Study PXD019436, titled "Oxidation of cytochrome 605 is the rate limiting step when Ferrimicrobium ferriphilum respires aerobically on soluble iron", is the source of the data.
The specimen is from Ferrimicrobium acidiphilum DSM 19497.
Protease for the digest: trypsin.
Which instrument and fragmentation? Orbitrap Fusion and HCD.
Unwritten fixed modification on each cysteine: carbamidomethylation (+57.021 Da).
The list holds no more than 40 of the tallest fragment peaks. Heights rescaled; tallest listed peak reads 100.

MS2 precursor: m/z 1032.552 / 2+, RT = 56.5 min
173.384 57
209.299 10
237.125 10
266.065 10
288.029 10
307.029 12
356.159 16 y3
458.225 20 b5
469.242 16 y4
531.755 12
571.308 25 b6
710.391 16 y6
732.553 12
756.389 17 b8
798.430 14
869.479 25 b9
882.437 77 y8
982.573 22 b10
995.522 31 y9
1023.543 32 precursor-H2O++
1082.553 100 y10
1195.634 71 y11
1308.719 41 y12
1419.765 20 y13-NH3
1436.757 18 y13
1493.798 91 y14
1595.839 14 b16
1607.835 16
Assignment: LAESGIGQLLSLGDQILAEH [0.99]
Modified residues: none
Molecular formula: C90H150N24O31
Monoisotopic mass: 2063.0899 Da
From protein: Ribonuclease PH (rph, A0A0D8FXU6)
Precursor neutral mass: 2063.089 Da
Peptide ends: one end was not made by the enzyme
Order not shown by the fragments: L1-G5, G13-D14, Q15-I16, A18-H20